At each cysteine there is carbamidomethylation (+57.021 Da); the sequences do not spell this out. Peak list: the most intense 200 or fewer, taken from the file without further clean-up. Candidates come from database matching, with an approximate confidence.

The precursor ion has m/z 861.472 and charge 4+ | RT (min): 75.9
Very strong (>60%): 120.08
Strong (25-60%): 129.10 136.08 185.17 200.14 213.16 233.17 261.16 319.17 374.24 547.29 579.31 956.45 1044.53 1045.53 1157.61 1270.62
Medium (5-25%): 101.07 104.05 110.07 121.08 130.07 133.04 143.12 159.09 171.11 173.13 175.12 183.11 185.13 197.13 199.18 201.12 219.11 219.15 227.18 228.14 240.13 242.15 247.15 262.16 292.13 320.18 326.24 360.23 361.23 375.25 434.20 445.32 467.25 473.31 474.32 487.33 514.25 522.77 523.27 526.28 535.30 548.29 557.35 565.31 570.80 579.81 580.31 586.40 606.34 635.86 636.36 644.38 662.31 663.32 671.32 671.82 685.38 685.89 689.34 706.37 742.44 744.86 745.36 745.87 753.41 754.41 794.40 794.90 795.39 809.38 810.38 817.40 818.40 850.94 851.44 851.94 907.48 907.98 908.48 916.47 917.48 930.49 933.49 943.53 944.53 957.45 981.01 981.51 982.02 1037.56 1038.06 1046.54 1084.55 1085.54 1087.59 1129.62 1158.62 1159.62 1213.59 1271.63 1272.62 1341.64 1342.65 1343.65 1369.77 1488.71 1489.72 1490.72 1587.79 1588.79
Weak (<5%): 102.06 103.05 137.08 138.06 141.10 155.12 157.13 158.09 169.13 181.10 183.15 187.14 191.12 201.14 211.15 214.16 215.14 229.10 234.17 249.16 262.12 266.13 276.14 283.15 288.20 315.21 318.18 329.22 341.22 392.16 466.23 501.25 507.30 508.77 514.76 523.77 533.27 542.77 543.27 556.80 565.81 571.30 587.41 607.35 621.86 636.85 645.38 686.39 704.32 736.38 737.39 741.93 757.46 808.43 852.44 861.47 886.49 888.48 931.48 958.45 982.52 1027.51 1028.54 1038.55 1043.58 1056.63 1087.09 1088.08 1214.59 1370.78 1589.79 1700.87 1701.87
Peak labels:
101.07 immonium Q
102.06 immonium E
110.07 immonium H
120.08 immonium F
121.08 immonium F iso1
136.08 immonium Y
137.08 immonium Y iso1
143.12 internal LG-28
158.09 y1-17
171.11 internal LG
175.12 y1
185.17 internal IV-28
191.12 internal AF-28
199.18 internal IL-28
200.14 a2
201.14 a2 iso1
213.16 internal IV
214.16 internal IV iso1
219.11 internal AF
219.15 internal VF-28
227.18 internal IL
228.14 b2
233.17 internal IF-28
234.17 internal IF-28 iso1
242.15 internal QL
247.15 internal VF
261.16 internal IF
262.16 internal IF iso1
266.13 internal GHA
276.14 internal FAG
292.13 internal YQ
318.18 internal VFA
319.17 y3
320.18 y3 iso1
326.24 internal LIV
341.22 b3
360.23 internal VIF
361.23 internal VIF iso1
374.24 internal IFI
375.25 internal IFI iso1
434.20 y4
473.31 internal IVIF
474.32 internal IVIF iso1
487.33 internal IFIL
507.30 a5
522.77 b9^2
523.27 b9^2 iso1
523.77 b9^2 iso2
535.30 b5
542.77 y9^2
543.27 y9^2 iso1
547.29 y5
548.29 y5 iso1
570.80 b10-17^2
571.30 b10-17^2 iso1
579.31 b10^2
579.81 b10^2 iso1
580.31 b10^2 iso2
606.34 b6
607.35 b6 iso1
635.86 b11^2
636.36 b11^2 iso1
662.31 y6
663.32 y6 iso1
671.32 y12^2
671.82 y12^2 iso1
685.38 b12^2
685.89 b12^2 iso1
686.39 b12^2 iso2
736.38 b7-17
741.93 b13^2
742.44 b13^2 iso1
744.86 y13^2
745.36 y13^2 iso1
745.87 y13^2 iso2
753.41 b7
754.41 b7 iso1
794.40 y14^2
794.90 y14^2 iso1
795.39 y14^2 iso2
809.38 y7
810.38 y7 iso1
850.94 y15^2
851.44 y15^2 iso1
851.94 y15^2 iso2
852.44 y15^2 iso3
861.47 parent^4
907.48 y16^2
907.98 y16^2 iso1
908.48 y16^2 iso2
916.47 b8
917.48 b8 iso1
956.45 y8
957.45 y8 iso1
958.45 y8 iso2
981.01 y17^2
981.51 y17^2 iso1
1027.51 b9-17
1037.56 y18^2
1038.06 y18^2 iso1
1038.55 y18^2 iso2
1044.53 b9
1045.53 b9 iso1
1046.54 b9 iso2
1084.55 y9
1085.54 y9 iso1
1087.09 y19^2
1087.59 y19^2 iso1
1129.62 a10
1157.61 b10
1158.62 b10 iso1
1159.62 b10 iso2
1213.59 y10
1214.59 y10 iso1
1270.62 y11
1271.63 y11 iso1
1272.62 y11 iso2
1341.64 y12
1342.65 y12 iso1
1343.65 y12 iso2
1369.77 b12
1370.78 b12 iso1
1488.71 y13
1489.72 y13 iso1
1490.72 y13 iso2
1587.79 y14
1588.79 y14 iso1
1589.79 y14 iso2
1700.87 y15
1701.87 y15 iso1
What it could be:
- NILGHAFYQLIVIFILVFAGEKFFDIDSGR: 99%
Modifications: none
Calculated mass: 3441.8489 Da
Share of listed intensity explained: 80%
Measured neutral mass: 3441.859 Da
Order not shown by the fragments: N1-I2, G4-H5, S28-G29

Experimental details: The sample was sourced from Homo sapiens. Sample conditions: material: ejaculated spermatozoa. The digest was prepared with trypsin. Frag. method: HCD.